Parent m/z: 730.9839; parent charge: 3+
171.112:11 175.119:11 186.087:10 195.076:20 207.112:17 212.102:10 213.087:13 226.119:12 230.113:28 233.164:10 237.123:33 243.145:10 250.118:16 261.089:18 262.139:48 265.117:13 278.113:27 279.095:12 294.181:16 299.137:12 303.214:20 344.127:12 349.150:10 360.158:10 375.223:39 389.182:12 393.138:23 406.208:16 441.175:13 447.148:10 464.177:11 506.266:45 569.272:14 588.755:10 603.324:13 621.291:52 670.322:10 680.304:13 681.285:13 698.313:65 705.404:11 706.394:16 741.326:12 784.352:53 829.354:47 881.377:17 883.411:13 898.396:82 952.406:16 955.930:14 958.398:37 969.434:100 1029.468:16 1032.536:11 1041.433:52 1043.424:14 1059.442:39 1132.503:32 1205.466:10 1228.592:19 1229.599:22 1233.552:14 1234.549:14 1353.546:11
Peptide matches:
* KNYYEMETYANYDMLDK [0.99]
Chemical formula: C97H139N21O33S2
Error: +0.6 ppm
Intensity explained: 73%
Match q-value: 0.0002
Protein match: Larval serum protein 1 beta chain (Lsp1beta, P11996)
Neutral mass: 2189.930 Da
Residues the ladder does not order: K1-N2, D16-K17
Assigned peaks:
969.434	y_8
898.396	y_7
698.313	b_5
784.352	y_6
621.291	y_5
1041.433	b_8-18
262.139	y_2
829.354	b_6
506.266	y_4
375.223	y_3
1059.442	b_8
958.398	b_7
237.123	int(TY-28)
1132.503	y_9
278.113	int(NY)
393.138	int(NYD)
261.089	int(EM)
881.377	y_7-17
952.406	y_8-17
250.118	int(NY-28)
406.208	b_3
1234.549	y_10 13C
1233.552	y_10
569.272	b_4
681.285	b_5-17
441.175	int(NYY)
680.304	b_5-18
265.117	int(TY)
226.119	b_2-17
389.182	b_3-17
464.177	int(ANYD)
670.322	a_5
349.150	int(YAN)
186.087	int(AN)
243.145	b_2
360.158	int(DML)

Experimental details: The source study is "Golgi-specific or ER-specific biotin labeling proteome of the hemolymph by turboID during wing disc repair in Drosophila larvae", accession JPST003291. Organism(s): Drosophila melanogaster. The sample: material: larval hemolymph; genotype: fat body Mgat2-V5-TurboID (Golgi-targeted); treatment: wing disc ablation. Proteins were proteolysed with trypsin. Acquired on Q Exactive with HCD.